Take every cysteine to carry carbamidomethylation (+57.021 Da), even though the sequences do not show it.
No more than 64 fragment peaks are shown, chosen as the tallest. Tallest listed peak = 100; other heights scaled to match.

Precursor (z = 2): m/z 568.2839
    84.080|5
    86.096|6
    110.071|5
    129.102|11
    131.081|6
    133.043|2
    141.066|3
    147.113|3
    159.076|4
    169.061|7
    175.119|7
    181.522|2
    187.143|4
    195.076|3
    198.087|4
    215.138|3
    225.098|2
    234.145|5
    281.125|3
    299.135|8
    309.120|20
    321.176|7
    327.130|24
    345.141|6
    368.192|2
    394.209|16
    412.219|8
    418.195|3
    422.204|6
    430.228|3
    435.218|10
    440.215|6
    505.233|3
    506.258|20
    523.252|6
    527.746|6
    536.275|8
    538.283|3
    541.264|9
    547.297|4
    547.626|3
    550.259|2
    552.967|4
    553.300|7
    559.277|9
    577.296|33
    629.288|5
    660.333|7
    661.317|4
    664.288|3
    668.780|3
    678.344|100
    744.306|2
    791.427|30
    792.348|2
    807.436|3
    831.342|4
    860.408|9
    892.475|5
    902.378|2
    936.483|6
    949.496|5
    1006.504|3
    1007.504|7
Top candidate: EGGTITAANSSK, near certain
Mods: none; Chemical formula: C45H78N14O20; Mass error: +1.4 ppm; Share of listed intensity explained: 62%; Organism: Toxoplasma gondii; Precursor neutral mass: 1134.553 Da; Order not fixed by the main ion series: E1-G2
Identified fragments:
    84.080|5 imm. K-NH3
    86.096|6 imm. L/I
    110.071|5 ?
    129.102|11 y1-H2O
    131.081|6 ?
    133.043|2 ?
    141.066|3 ?
    147.113|3 y1
    159.076|4 a2
    169.061|7 b2-H2O
    175.119|7 ?
    181.522|2 ?
    187.143|4 TI-CO internal
    195.076|3 ?
    198.087|4 ?
    215.138|3 TI internal
    225.098|2 ?
    234.145|5 y2
    281.125|3 ?
    299.135|8 ?
    309.120|20 ?
    321.176|7 y3
    327.130|24 b4-H2O
    345.141|6 b4
    368.192|2 ?
    394.209|16 ?
    412.219|8 ?
    418.195|3 y4-NH3
    422.204|6 ?
    430.228|3 ?
    435.218|10 y4
    440.215|6 b5-H2O
    505.233|3 ?
    506.258|20 y5
    523.252|6 ?
    527.746|6 ?
    536.275|8 ?
    538.283|3 ?
    541.264|9 b6-H2O
    547.297|4 ?
    547.626|3 ?
    550.259|2 ?
    552.967|4 ?
    553.300|7 ?
    559.277|9 b6
    577.296|33 y6
    629.288|5 ?
    660.333|7 y7-H2O
    661.317|4 y7-NH3
    664.288|3 ?
    668.780|3 ?
    678.344|100 y7
    744.306|2 ?
    791.427|30 y8
    792.348|2 ?
    807.436|3 ?
    831.342|4 ?
    860.408|9 ?
    892.475|5 y9
    902.378|2 ?
    936.483|6 ?
    949.496|5 y10
    1006.504|3 ?
    1007.504|7 ?

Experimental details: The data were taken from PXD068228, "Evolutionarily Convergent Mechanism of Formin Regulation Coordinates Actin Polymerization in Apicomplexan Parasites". Biological source: Toxoplasma gondii ME49. Enzymatic digestion was performed using trypsin. Mass spectrometer used: Orbitrap Eclipse.